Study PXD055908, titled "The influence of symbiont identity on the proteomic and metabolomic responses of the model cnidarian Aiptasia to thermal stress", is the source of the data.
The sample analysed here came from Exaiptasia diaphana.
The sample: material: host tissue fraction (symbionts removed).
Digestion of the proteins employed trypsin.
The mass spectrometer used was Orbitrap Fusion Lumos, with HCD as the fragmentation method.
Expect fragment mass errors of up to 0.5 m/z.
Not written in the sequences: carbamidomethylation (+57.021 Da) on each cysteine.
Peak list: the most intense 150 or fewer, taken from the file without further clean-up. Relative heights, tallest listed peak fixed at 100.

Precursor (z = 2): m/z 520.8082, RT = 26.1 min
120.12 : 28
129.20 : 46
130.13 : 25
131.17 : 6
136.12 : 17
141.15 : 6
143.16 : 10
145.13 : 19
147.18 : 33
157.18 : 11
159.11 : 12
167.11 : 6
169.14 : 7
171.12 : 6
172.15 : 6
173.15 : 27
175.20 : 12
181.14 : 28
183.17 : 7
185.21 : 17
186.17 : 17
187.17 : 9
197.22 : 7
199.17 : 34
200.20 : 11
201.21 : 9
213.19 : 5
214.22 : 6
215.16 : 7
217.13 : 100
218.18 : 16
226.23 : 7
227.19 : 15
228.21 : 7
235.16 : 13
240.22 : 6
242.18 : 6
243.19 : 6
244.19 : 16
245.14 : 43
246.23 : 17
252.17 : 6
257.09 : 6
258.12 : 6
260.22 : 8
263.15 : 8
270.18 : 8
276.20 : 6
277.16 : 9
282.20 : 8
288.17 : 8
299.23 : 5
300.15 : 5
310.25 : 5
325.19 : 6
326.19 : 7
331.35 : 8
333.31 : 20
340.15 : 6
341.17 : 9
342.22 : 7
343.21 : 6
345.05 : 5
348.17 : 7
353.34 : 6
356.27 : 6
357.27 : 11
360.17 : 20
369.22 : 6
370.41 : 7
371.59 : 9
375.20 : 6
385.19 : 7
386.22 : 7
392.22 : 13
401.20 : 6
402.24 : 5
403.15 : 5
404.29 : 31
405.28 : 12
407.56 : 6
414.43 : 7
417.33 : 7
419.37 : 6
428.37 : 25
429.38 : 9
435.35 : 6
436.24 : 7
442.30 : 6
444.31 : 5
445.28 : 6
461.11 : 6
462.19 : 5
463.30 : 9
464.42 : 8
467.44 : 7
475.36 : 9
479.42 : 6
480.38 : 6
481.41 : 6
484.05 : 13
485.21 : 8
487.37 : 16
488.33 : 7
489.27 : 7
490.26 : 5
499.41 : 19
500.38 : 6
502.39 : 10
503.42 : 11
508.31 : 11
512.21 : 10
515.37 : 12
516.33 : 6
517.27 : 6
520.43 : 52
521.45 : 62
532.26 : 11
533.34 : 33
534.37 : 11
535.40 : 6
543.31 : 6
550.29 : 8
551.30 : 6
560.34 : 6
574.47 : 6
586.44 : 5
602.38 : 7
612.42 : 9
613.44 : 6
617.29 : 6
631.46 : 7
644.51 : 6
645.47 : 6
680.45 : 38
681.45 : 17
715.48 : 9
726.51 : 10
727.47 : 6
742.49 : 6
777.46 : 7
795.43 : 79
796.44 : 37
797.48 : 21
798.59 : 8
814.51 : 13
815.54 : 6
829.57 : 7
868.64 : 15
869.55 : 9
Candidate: TAAANLAPAIK - 85%
Mods: none
Chemical formula: C46H81N13O14
Monoisotopic mass: 1039.6026 Da
Precursor error: -0.7 ppm
Bond coverage: 9 of 10
Precursor neutral mass: 1039.602 Da
Order not fixed by the main ion series: T1-A2
Assignments: 147.18 [y1], 260.22 [y2], 331.35 [y3], 428.37 [y4], 499.41 [y5], 612.42 [y6], 726.51 [y7], 868.64 [y9], 173.15 [b2], 244.19 [b3], 129.20 [y1-18], 243.19 [y2-17], 226.23 [b3-18], 145.13 [a2], 429.38 [y4+i], 500.38 [y5+i], 727.47 [y7+i], 869.55 [y9+i]